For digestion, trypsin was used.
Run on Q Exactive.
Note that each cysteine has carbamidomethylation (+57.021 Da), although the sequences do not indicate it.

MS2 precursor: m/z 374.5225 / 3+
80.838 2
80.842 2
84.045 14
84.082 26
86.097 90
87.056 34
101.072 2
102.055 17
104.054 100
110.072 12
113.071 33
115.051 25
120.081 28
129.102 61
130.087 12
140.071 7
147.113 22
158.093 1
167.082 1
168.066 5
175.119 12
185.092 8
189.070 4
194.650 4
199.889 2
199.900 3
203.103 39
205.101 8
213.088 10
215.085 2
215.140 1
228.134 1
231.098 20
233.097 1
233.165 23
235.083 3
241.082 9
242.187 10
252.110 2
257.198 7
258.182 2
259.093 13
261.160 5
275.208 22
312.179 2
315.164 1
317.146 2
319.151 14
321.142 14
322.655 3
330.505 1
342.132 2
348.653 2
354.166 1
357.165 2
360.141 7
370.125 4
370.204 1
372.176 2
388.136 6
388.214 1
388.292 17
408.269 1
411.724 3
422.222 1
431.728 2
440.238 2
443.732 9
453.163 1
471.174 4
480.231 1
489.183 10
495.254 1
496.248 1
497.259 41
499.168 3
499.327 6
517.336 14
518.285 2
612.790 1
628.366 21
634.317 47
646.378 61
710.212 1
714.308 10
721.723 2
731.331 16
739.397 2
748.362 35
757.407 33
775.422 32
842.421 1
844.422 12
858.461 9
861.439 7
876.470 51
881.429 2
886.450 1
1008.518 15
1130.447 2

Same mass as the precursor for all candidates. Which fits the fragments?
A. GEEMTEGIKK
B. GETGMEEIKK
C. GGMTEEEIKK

C, GGMTEEEIKK. Compare the matched b and y ions: 4 for A, 6 for B and 10 for C.

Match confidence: near certain, 99%
Labelled peaks: imm. E-H2O (84.045) | imm. K-NH3 (84.082) | imm. L/I (86.097) | a2 (87.056) | imm. E (102.055) | imm. M (104.054) | b2 (115.051) | y1-H2O (129.102) | y1-NH3 (130.087) | y1 (147.113) | internal GM (189.070) | y3(2+) (194.650) | internal TE-CO (203.103) | internal MT-CO (205.101) | internal TE-H2O (213.088) | internal MT-H2O (215.085) | internal TE (231.098) | internal MT (233.097) | internal EE-H2O (241.082) | internal IK (242.187) | y2-H2O (257.198) | y2-NH3 (258.182) | internal EE (259.093) | y2 (275.208) | internal TEE-H2O (342.132) | internal EEI-H2O (354.166) | internal TEE (360.141) | internal EEE-H2O (370.125) | internal EEI (372.176) | internal EEE (388.136) | y6(2+) (388.214) | y3 (388.292) | internal TEEE (489.183) | y8-H2O(2+) (495.254) | y4-H2O (499.327) | y4 (517.336) | y5-H2O (628.366) | y5 (646.378) | y6-H2O (757.407) | y6 (775.422) | y7-H2O (858.461) | y7 (876.470)